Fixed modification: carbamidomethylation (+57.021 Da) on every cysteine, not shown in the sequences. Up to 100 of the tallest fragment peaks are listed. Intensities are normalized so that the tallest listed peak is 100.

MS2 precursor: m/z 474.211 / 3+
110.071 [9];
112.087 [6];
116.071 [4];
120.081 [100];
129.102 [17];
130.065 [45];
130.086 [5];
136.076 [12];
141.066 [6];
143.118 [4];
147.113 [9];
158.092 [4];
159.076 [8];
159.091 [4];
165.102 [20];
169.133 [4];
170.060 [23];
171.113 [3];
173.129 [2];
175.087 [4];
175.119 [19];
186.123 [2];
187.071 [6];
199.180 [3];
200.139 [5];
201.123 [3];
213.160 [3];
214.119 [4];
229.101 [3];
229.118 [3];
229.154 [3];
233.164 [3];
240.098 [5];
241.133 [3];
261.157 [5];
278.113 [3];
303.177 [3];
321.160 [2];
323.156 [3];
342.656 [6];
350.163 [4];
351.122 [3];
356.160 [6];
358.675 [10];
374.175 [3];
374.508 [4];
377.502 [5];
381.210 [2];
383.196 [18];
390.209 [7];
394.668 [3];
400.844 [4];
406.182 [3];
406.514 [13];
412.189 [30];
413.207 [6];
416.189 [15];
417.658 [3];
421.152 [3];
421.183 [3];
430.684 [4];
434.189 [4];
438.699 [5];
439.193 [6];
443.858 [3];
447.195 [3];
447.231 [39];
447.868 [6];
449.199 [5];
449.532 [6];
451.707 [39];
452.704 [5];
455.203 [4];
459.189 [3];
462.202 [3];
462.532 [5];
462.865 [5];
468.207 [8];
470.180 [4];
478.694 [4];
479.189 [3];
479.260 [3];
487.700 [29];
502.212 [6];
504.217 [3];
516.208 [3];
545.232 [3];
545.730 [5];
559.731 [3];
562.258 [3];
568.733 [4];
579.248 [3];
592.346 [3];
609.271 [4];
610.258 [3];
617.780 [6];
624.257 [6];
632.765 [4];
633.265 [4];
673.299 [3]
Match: GENIFIFDGSQR plus a calcium ion in place of two protons (+37.947 Da), site not determined
Certainty: 90%
Protein match: Leukocyte surface antigen CD47 (CD47, Q9N0K1)
Location: 62-73
Species: Bos taurus
Annotated peaks: 175.119 y1; 303.177 y2; 390.209 y3; 447.231 y4; 430.684 y7^2; 504.217 y8^2; 374.175 y9^3; 617.780 y10^2; 412.189 y10^3; 455.203 y11^3; 187.071 b2; 158.092 y1-17; 609.271 y10-17^2; 673.299 y11-18^2; 159.076 a2; 468.207 prec-18^3; 112.087 R-17 immonium; 120.081 F immonium; 374.508 y9^3 13C

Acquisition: In terms of species, the sample is from Bos taurus. Experimental condition: material: rod outer segment membranes. The digestion used trypsin. Acquired on Orbitrap Exploris 480 with HCD.